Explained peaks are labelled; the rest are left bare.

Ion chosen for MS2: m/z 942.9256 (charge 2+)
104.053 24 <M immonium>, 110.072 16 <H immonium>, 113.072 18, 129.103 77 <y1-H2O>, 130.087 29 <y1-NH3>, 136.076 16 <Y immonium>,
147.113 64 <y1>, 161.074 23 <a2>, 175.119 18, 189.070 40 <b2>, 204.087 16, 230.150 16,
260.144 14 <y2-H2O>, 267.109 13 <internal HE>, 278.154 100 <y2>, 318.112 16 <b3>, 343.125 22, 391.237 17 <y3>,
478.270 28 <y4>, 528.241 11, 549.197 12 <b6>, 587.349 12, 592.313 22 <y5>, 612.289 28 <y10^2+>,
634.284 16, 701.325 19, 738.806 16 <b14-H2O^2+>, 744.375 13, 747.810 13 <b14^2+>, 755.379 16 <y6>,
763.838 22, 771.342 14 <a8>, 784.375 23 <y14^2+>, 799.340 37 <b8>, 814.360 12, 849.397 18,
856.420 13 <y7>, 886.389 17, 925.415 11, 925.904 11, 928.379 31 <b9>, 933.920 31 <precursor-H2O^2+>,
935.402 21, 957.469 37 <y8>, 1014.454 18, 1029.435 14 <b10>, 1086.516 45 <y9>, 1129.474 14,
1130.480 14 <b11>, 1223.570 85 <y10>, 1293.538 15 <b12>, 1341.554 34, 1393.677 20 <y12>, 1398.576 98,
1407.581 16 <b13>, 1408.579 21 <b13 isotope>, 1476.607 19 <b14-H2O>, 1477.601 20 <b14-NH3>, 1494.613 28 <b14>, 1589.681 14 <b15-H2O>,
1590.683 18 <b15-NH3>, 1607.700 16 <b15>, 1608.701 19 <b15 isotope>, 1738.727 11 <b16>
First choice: GMESSGLHETTYNSIMK
Certainty: high, 99%
Other possibilities: none
Modified residues: none
Elemental formula: C78H125N21O29S2
Theoretical neutral mass: 1883.8393 Da
Intensity explained: 72%
Bonds covered: 14 of 16
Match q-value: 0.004
Order not fixed by the main ion series: G1-M2

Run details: Proteins were subjected to digestion with trypsin. The mass spectrometer was Q Exactive HF.